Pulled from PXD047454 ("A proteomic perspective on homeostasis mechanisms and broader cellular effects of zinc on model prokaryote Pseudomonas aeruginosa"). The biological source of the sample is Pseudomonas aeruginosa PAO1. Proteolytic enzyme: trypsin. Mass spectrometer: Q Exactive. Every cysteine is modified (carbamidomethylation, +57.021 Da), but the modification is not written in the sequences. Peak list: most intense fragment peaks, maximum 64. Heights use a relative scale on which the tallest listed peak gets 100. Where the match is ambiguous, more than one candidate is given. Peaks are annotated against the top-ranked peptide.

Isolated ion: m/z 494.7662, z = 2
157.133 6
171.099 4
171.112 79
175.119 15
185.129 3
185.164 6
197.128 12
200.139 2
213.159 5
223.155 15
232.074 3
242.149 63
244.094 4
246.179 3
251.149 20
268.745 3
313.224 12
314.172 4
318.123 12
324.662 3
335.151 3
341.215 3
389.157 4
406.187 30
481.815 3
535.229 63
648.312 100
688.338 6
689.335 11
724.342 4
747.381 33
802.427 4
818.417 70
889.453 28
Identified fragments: {"y1": 175.119, "y2": 335.151, "y3": 406.187, "y4": 535.229, "y5": 648.312, "y5++": 324.662, "y6": 747.381, "y7": 818.417, "y8": 889.453, "b2": 171.112, "b3": 242.149, "b4": 341.215, "y2-NH3": 318.123, "y3-NH3": 389.157, "a4": 313.224, "VL-CO internal": 185.164, "VL internal": 213.159, "AC internal": 232.074, "LEA internal": 314.172}
Suggested sequence: VAAVLEACR
Match probability: 99%
Competing matches: none
Modifications: only the fixed ones
Molecular formula: C41H73N13O13S
Intensity explained: 84%
Precursor neutral mass: 987.518 Da
Stretches of unproven order: none